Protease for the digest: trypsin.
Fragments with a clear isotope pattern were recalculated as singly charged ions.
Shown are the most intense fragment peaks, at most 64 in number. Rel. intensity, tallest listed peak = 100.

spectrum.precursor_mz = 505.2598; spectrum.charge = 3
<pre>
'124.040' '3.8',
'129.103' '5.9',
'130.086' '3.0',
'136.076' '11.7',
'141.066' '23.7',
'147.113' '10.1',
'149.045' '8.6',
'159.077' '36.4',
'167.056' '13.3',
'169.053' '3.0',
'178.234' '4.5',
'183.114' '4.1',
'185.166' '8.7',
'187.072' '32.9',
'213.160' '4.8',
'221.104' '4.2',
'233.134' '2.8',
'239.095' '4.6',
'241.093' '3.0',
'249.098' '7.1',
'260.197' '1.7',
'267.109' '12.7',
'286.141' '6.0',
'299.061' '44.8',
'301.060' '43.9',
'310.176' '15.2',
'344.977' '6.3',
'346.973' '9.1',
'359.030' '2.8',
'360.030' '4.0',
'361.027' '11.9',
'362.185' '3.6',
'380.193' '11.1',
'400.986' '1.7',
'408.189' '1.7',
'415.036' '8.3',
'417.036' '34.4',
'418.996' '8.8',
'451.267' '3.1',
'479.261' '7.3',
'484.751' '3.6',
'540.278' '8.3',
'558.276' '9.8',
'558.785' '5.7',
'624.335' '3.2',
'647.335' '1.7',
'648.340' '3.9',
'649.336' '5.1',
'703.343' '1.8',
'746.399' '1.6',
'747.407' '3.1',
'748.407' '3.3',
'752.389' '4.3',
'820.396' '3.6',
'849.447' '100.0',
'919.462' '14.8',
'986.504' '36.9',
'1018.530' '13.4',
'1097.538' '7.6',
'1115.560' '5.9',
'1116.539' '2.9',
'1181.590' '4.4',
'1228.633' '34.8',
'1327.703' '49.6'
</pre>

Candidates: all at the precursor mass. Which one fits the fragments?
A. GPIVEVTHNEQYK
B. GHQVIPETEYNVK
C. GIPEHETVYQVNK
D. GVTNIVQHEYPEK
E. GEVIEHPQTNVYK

(E)
The b and y ions that match come to 2 for A, 1 for B, 1 for C, 2 for D and 12 for E.

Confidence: 0.99
Marked peaks: 129.10 is y1-18, 130.09 is y1-17, 136.08 is immonium Y, 147.11 is y1, 159.08 is a2, 185.17 is int VI-28, 187.07 is b2, 213.16 is int VI, 249.10 is int EH-18, 267.11 is int EH, 286.14 is b3, 310.18 is y2, 362.19 is int IEH-18, 380.19 is int IEH, 479.26 is int VIEH, 484.75 is y8-18(2+), 540.28 is int PQTNV, 558.28 is y9(2+), 624.34 is y5, 703.34 is int PQTNVY, 752.39 is y6, 849.45 is y7, 986.50 is y8, 1097.54 is y9-18, 1115.56 is y9, 1228.63 is y10, 1327.70 is y11